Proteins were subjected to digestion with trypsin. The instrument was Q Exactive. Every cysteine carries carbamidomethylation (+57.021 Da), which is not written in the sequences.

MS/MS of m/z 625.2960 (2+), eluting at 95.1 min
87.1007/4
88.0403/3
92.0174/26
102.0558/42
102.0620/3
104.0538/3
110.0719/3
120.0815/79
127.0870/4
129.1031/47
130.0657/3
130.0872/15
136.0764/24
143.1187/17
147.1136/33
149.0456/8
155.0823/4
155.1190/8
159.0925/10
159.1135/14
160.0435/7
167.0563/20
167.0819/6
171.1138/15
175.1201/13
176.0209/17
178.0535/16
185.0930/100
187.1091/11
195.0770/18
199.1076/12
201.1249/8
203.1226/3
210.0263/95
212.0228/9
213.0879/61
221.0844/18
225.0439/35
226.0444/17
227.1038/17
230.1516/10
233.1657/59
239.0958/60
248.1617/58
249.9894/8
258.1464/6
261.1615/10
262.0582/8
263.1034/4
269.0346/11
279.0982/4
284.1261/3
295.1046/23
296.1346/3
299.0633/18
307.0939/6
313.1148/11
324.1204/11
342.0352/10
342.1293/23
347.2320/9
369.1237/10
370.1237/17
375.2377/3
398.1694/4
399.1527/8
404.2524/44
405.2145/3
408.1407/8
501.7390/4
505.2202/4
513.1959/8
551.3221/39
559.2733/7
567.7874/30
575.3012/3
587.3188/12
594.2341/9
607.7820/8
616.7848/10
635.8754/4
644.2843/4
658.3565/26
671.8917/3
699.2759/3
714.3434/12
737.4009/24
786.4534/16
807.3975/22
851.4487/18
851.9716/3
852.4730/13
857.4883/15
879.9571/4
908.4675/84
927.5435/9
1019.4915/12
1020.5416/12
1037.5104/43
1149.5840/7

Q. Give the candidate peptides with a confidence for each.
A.
  DPEGNWFGVTK [99%]

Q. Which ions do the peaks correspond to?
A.
a2: 185.0930
y8: 908.4675
imm F: 120.0815
b2: 213.0879
y2: 248.1617
y1-H2O: 129.1031
y4: 404.2524
y9: 1037.5104
imm E: 102.0558
y5: 551.3221
y1: 147.1136
y10++: 567.7874
y6: 737.4009
b3: 342.1293
b2-H2O: 195.0770
y7: 851.4487
internal PE: 227.1038
y1-NH3: 130.0872
internal PE-CO: 199.1076
y9-H2O: 1019.4915
b3-H2O: 324.1204
y2-H2O: 230.1516
imm W: 159.0925
parent-NH3++: 616.7848
y3: 347.2320
b5: 513.1959
internal VT: 201.1249
b4: 399.1527
y10-NH3++: 559.2733
internal GVT: 258.1464
internal PEGN: 398.1694
internal GNWF: 505.2202
b6: 699.2759
a1: 88.0403
internal PEG: 284.1261
internal FGVT: 405.2145

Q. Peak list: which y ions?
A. y1, y2, y3, y4, y5, y6, y7, y8, y9 and y10.

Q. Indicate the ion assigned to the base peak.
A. The peak at m/z 185.0930 comes from a2, that is, the first 2 residues (DP), charge 1+, minus CO.